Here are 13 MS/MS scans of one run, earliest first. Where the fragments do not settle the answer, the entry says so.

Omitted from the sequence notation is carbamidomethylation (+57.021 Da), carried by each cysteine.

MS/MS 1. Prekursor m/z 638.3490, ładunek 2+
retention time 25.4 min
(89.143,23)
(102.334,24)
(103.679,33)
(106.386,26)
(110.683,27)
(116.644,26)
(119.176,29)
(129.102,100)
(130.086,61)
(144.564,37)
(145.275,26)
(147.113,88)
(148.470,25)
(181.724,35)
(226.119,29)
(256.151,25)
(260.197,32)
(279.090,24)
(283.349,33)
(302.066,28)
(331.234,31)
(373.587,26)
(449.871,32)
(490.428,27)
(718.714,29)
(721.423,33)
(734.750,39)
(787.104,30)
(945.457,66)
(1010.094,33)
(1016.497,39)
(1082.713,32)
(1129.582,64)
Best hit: none found

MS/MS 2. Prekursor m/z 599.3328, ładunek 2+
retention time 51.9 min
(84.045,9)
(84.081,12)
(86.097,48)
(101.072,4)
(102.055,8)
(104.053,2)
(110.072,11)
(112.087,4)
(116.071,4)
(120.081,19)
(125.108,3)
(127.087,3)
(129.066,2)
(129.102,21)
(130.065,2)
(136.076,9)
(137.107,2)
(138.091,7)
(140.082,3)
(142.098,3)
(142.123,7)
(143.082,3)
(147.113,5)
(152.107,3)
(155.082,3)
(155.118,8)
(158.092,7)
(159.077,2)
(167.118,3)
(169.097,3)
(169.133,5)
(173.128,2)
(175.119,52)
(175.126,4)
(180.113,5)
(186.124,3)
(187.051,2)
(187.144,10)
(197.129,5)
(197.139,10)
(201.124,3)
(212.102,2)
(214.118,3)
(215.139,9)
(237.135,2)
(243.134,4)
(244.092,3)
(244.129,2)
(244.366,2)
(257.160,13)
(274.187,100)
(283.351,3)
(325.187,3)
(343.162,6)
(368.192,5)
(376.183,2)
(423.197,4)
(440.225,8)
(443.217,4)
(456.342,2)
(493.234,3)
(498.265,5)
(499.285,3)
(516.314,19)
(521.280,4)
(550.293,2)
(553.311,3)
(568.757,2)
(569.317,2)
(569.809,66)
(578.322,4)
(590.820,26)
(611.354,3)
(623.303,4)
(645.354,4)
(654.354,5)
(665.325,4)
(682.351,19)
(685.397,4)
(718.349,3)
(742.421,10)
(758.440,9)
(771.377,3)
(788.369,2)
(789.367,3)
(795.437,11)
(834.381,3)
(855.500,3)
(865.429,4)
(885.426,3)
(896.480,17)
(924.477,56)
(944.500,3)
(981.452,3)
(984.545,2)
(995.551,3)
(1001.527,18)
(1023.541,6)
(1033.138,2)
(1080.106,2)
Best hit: not identified

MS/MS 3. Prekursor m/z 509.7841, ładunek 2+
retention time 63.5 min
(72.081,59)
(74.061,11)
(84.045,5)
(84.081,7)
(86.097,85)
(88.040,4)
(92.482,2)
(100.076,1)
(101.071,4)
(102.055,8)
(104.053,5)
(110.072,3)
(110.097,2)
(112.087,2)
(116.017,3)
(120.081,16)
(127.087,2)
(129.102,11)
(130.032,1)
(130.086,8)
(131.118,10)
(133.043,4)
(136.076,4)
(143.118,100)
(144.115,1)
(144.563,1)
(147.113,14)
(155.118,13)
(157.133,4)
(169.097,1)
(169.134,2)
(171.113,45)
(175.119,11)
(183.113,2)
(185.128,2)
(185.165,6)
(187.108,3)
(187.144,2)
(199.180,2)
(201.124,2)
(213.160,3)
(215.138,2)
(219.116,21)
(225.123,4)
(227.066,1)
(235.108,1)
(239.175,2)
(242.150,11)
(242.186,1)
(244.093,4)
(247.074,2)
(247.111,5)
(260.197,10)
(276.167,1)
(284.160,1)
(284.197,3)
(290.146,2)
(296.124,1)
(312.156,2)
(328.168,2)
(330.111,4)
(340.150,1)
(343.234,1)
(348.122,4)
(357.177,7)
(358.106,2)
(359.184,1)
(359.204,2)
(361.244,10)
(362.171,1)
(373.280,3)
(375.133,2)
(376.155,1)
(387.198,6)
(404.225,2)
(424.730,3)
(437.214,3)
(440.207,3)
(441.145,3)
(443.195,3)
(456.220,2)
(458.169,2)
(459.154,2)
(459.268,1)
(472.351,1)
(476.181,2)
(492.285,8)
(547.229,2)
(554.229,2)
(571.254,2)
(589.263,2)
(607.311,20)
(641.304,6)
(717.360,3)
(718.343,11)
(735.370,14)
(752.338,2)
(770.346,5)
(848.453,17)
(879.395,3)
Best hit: no reliable match

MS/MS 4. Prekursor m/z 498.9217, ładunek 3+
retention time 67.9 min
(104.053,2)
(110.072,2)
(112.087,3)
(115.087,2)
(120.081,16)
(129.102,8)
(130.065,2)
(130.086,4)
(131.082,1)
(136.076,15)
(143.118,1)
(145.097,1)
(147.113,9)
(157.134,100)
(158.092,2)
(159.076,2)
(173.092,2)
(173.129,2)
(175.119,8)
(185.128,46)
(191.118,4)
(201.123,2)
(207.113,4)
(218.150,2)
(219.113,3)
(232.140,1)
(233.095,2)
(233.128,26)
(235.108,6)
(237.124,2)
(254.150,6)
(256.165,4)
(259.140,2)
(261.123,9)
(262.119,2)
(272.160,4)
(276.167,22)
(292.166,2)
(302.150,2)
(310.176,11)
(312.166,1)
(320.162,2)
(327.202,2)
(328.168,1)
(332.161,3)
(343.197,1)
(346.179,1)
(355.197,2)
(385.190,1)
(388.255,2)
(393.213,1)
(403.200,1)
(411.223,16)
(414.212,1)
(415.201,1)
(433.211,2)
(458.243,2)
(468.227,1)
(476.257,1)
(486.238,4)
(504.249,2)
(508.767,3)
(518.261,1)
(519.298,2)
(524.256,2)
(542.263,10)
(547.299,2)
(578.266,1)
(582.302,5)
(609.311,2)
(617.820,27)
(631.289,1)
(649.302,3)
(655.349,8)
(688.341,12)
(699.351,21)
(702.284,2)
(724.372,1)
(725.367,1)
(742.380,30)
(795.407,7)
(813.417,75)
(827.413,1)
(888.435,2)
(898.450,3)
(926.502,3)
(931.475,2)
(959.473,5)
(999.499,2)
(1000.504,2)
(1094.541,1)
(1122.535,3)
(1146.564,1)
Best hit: PYAFTARPWETR
Chance of being right: 90%
Error: +1.2 ppm
Intensity explained: 30%
Residues the ladder does not order: A6-R7, P8-E10
Peak identities: 175.119 = y1 | 276.167 = y2 | 688.341 = y5 | 458.243 = y7^2 | 508.767 = y8^2 | 582.302 = y9^2 | 617.820 = y10^2 | 699.351 = y11^2 | 261.123 = b2 | 332.161 = b3 | 158.092 = y1-NH3 | 259.140 = y2-NH3 | 827.413 = y6-NH3 | 414.212 = y6-NH3^2 | 898.450 = y7-NH3 | 999.499 = y8-NH3 | 1146.564 = y9-NH3 | 609.311 = y10-NH3^2 | 233.128 = a2 | 302.150 = internal-AFT-H2O | 320.162 = internal-AFT | 112.087 = imm R-NH3 | 120.081 = imm F | 136.076 = imm Y | 1000.504 = y8-NH3 iso1

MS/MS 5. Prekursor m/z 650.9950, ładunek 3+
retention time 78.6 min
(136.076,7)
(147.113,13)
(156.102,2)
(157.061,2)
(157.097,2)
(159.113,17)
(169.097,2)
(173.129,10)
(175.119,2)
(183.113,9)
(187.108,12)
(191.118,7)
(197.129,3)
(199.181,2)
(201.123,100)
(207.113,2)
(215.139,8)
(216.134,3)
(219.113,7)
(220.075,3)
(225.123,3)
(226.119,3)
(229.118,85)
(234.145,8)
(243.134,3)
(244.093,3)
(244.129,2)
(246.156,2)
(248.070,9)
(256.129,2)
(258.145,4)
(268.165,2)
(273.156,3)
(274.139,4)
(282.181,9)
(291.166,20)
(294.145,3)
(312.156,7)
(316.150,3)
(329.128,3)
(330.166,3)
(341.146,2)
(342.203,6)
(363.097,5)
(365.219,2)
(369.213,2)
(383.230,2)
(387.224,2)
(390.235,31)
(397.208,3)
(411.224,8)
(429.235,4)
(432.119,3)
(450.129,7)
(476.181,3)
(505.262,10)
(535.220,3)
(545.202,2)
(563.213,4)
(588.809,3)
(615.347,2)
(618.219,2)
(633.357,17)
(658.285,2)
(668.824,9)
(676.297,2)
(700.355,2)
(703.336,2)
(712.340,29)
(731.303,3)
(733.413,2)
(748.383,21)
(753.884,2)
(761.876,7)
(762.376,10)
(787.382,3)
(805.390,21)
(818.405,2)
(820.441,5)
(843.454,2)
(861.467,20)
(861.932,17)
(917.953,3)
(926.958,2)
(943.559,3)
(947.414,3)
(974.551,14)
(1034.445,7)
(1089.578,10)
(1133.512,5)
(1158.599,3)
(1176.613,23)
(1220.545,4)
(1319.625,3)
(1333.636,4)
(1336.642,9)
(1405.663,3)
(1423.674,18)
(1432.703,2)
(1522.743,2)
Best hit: not identified

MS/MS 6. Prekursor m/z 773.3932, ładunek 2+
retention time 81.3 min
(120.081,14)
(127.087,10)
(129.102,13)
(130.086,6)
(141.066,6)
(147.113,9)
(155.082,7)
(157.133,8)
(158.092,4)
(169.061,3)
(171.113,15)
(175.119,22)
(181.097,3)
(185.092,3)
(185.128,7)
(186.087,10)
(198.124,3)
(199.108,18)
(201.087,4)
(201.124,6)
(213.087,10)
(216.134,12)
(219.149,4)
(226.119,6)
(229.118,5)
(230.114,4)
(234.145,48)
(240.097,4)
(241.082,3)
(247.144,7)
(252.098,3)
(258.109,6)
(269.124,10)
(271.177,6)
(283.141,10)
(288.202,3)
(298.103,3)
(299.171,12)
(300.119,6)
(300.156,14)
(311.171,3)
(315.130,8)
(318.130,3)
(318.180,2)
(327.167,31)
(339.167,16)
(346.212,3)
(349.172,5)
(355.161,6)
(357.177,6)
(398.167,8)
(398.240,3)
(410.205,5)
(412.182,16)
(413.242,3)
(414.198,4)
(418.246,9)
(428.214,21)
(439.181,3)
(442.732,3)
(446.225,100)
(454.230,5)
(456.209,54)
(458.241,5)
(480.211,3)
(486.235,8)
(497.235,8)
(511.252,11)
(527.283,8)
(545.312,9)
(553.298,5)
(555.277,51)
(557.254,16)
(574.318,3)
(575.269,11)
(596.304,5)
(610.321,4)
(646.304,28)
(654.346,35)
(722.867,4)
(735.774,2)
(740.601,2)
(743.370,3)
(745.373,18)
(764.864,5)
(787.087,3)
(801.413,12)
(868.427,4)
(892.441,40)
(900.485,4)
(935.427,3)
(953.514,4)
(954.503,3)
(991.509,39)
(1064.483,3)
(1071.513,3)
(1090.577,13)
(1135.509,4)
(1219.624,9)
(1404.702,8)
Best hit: not identified

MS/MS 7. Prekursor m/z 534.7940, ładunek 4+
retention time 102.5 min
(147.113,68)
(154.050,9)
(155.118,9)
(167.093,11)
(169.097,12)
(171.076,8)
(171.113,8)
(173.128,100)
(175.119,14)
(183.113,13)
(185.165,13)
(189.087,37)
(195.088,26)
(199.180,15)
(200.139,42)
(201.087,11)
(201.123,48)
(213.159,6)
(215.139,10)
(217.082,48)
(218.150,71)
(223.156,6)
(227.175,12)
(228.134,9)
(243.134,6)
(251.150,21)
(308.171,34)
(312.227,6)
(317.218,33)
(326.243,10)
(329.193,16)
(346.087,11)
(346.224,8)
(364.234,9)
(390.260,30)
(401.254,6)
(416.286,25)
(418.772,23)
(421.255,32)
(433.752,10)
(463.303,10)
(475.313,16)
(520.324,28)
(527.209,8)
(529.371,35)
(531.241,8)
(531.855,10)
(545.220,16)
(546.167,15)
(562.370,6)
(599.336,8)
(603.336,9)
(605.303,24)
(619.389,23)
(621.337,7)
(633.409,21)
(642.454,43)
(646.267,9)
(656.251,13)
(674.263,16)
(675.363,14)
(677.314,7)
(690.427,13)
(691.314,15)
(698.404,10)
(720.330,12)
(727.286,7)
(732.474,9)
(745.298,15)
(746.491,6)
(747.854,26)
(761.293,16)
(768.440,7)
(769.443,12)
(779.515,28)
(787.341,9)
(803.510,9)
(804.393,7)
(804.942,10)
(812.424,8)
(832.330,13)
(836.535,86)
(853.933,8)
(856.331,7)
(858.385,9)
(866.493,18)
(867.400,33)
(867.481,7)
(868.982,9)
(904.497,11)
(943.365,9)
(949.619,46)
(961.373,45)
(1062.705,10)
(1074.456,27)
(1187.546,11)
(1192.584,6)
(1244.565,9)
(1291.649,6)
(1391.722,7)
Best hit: not identified

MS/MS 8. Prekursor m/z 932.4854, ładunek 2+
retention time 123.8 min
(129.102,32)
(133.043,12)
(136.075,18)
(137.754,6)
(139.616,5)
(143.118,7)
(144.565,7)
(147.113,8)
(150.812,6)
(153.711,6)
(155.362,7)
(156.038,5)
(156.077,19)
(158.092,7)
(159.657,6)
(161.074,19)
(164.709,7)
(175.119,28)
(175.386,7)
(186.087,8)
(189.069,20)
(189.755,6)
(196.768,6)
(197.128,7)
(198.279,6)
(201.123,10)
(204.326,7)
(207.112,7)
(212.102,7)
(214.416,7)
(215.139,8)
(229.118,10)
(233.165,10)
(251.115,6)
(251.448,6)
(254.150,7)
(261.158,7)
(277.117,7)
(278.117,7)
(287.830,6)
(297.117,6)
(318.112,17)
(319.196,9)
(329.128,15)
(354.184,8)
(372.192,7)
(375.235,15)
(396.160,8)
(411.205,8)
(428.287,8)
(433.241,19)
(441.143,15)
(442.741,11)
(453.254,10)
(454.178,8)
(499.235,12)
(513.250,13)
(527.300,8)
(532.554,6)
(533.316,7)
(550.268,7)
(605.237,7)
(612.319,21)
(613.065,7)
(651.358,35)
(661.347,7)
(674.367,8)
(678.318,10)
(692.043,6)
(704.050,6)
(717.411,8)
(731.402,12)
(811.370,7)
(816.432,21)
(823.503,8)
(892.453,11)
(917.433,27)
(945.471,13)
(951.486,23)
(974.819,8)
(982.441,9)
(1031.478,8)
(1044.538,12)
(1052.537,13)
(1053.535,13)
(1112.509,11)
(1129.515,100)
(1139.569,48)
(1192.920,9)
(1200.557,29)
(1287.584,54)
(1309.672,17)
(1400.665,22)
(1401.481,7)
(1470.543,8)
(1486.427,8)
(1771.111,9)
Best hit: none found

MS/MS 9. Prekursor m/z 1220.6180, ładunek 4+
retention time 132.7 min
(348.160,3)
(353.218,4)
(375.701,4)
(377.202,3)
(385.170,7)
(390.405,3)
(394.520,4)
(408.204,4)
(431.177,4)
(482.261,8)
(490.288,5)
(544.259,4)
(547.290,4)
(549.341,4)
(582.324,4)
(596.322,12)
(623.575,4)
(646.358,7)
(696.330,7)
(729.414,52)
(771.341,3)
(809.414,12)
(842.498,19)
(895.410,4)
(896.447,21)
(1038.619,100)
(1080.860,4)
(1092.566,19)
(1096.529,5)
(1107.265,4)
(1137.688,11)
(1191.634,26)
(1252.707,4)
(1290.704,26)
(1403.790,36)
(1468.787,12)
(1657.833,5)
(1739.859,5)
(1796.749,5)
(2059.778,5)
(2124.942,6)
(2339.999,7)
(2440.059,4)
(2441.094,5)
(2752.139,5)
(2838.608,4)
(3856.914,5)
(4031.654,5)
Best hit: not identified

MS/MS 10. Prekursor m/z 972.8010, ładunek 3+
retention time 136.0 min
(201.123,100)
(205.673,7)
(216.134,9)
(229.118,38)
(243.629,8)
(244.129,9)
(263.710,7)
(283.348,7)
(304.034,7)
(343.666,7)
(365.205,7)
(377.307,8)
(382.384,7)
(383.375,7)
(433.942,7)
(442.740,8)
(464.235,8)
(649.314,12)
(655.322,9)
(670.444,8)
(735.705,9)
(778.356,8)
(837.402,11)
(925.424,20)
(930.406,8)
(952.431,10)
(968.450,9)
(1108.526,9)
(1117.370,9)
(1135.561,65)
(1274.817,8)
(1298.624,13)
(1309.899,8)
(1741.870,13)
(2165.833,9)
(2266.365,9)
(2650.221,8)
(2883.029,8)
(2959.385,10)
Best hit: unknown

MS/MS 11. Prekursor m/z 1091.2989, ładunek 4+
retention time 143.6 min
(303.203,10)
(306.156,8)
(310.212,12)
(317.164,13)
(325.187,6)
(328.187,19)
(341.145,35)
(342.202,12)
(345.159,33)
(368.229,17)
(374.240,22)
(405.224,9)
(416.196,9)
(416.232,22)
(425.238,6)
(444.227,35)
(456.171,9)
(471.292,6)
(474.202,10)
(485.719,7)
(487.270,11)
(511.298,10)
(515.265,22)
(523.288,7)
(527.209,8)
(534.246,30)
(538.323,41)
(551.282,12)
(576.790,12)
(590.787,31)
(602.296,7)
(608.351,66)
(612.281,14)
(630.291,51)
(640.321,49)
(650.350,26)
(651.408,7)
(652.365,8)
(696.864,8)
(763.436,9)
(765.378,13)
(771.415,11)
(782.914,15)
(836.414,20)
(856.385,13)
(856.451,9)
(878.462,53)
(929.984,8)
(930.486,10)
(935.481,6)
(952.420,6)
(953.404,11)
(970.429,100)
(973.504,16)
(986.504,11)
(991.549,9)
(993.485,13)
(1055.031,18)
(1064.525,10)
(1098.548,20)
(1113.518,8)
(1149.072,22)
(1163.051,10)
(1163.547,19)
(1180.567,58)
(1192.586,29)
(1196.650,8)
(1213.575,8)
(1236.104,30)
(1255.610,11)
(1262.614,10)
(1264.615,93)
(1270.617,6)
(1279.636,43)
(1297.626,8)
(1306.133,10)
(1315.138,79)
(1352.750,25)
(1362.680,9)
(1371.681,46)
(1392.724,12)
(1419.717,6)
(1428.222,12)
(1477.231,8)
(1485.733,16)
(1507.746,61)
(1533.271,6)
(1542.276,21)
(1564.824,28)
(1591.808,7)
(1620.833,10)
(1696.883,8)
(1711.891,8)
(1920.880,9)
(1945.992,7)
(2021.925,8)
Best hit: no confident match

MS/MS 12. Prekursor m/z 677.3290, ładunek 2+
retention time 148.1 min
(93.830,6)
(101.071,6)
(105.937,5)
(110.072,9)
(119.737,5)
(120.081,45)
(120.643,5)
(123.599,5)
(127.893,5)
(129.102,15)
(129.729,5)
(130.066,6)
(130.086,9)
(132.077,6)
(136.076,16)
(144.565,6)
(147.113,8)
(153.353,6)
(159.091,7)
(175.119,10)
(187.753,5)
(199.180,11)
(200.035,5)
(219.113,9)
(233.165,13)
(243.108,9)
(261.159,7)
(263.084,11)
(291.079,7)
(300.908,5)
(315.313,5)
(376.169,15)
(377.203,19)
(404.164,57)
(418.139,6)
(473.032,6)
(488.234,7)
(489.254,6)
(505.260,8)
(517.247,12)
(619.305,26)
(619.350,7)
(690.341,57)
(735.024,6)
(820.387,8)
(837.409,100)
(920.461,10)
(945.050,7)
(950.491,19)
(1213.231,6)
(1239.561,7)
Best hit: no reliable match

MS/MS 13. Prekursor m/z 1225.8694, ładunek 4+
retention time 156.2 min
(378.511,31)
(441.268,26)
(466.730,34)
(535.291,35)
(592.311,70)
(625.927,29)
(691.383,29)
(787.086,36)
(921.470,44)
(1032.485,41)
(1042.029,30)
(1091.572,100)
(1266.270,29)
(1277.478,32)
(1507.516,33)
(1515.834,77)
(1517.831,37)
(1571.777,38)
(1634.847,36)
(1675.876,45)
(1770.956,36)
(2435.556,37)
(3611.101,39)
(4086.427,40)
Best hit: no peptide assigned

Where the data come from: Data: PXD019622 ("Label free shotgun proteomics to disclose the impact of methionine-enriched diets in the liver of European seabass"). Sample from Dicentrarchus labrax. Conditions of this sample: material: liver; time: 85 days of feeding. Protease used: trypsin. Instrument = Q Exactive.